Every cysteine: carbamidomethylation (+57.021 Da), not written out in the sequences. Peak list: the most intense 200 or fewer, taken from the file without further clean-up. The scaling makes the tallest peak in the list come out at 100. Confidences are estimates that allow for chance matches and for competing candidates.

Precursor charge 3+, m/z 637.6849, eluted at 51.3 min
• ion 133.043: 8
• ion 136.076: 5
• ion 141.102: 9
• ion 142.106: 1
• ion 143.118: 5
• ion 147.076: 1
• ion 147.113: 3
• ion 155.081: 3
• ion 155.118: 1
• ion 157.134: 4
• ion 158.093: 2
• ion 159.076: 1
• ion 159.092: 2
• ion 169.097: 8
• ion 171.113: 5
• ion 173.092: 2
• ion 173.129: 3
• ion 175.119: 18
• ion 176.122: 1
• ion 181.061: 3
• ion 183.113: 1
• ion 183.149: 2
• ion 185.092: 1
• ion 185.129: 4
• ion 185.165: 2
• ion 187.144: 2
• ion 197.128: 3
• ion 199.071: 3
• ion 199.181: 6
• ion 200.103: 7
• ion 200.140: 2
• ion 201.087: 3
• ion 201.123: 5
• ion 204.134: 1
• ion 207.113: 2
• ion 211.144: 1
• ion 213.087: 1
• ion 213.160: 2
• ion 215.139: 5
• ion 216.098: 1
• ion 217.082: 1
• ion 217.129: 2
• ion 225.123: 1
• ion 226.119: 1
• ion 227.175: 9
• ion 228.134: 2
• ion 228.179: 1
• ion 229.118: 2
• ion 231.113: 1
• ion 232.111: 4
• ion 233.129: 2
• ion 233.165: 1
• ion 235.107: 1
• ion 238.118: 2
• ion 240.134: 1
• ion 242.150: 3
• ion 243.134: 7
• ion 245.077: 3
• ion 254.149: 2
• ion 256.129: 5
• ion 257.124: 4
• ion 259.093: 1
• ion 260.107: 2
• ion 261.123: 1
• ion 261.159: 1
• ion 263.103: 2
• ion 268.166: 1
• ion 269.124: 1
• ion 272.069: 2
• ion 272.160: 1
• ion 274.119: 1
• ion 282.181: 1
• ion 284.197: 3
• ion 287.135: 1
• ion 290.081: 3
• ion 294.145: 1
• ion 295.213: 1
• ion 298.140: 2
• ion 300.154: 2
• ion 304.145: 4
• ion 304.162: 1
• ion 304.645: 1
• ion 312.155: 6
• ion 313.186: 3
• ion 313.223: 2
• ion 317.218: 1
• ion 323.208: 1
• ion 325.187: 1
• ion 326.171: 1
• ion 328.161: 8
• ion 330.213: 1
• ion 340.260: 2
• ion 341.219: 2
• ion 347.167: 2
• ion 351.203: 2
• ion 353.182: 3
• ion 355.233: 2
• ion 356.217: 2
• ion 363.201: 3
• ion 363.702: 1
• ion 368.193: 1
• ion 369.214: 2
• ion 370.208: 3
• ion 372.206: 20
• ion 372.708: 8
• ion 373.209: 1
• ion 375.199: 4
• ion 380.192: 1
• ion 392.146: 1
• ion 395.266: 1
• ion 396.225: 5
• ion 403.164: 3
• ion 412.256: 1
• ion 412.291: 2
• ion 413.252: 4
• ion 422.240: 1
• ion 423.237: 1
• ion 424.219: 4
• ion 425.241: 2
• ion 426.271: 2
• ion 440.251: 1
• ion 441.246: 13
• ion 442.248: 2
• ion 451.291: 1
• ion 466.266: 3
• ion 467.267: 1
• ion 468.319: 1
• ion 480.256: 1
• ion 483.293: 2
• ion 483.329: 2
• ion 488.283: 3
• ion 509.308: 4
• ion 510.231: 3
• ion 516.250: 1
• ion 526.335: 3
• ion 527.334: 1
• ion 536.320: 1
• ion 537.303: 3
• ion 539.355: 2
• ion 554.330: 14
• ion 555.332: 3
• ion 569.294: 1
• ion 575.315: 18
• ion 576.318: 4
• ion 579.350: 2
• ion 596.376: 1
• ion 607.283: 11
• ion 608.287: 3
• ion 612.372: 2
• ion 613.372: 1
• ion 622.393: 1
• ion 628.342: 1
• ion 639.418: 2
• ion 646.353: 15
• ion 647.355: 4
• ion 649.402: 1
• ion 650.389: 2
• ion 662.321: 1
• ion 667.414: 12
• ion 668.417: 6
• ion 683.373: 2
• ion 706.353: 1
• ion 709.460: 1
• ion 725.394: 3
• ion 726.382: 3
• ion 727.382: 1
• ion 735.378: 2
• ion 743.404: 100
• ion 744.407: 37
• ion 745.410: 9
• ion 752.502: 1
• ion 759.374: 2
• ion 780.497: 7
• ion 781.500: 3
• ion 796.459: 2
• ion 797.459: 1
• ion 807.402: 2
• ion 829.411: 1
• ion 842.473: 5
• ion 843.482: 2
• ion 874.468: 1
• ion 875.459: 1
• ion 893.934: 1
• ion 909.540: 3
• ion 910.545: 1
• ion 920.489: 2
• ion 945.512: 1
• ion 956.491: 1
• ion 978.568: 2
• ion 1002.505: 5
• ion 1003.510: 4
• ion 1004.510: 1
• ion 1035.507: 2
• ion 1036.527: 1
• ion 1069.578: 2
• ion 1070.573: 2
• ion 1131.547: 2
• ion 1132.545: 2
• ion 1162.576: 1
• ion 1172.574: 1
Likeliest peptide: AGAQIILLECVPASLAER
Estimated confidence: confident, 99%
Calculated mass: 1910.0295 Da
Precursor mass error: +1.7 ppm
Bonds covered: 15 of 17
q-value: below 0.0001
Protein's organism: Aliivibrio salmonicida
Peak identities:
133.043	imm(C(cam))
141.102	int(PA-CO)
142.106	int(PA-CO) iso1
157.134	int(LA-CO)
158.093	y1-NH3
159.076	int(AS)
169.097	int(PA)
173.092	int(AE-CO)
173.129	int(SL-CO)
175.119	y1
176.122	y1 iso1
183.113	int(SL-H2O)
185.129	int(LA)
197.128	int(VP)
199.181	int(II-CO)
200.103	b3
201.087	int(AE)
201.123	int(SL)
215.139	int(LE-CO)
225.123	int(LE-H2O)
227.175	int(II)
228.179	int(II) iso1
232.111	int(CV-CO)
238.118	int(PAS-H2O)
242.150	int(QI)
243.134	int(LE)
254.149	int(ASL-H2O)
256.129	int(PAS)
257.124	int(GAQ)
260.107	int(CV)
268.166	int(VPA)
272.069	int(EC-H2O)
272.160	int(ASL)
287.135	y2-NH3
290.081	int(EC)
304.162	y2
313.186	int(AQI)
328.161	b4
340.260	int(IIL)
355.233	int(QII)
356.217	int(LLE)
363.201	y7-H2O²⁺
363.702	y7-H2O²⁺ iso1
369.214	int(PASL)
370.208	int(GAQI)
372.206	y7²⁺
372.708	y7²⁺ iso1
373.209	y7²⁺ iso2
375.199	y3
403.164	int(LEC)
413.252	a5
423.237	b5-H2O
424.219	b5-NH3
426.271	int(AQII)
440.251	int(PASLA)
441.246	b5
442.248	b5 iso1
468.319	int(QIIL)
488.283	y4
516.250	int(LLEC)
526.335	a6
527.334	a6 iso1
536.320	b6-H2O
537.303	b6-NH3
554.330	b6
555.332	b6 iso1
569.294	int(PASLAE)
575.315	y5
576.318	y5 iso1
628.342	y6-H2O
639.418	a7
646.353	y6
647.355	y6 iso1
649.402	b7-H2O
650.389	b7-NH3
667.414	b7
668.417	b7 iso1
725.394	y7-H2O
726.382	y7-NH3
727.382	y7-NH3 iso1
743.404	y7
744.407	y7 iso1
745.410	y7 iso2
752.502	a8
780.497	b8
781.500	b8 iso1
842.473	y8
843.482	y8 iso1
909.540	b9
910.545	b9 iso1
1002.505	y9
1069.578	b10
1070.573	b10 iso1
1131.547	y10
1132.545	y10 iso1
Likely interfering peptide: KAIVAEFDELGLLEEIKDHDLTVPYGDR, 5+, precursor 637.94. Ions: b2 200.140, b3 313.223, y3 347.167, b4 412.291, b5 483.329, y4 510.231, y5 607.283, b6 612.372, y6 706.353, y7 807.402, b8 874.468, y8 920.489, b9 1003.510, y9 1035.507, y10 1172.574

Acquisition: The material is from Aliivibrio salmonicida LFI1238. Conditions of this sample: strain: LFI1238; medium: minimal medium with 1% beta-chitin as sole carbon source; time: mid-exponential phase. Proteins were subjected to digestion with trypsin. Recorded with HCD fragmentation (instrument: Q Exactive).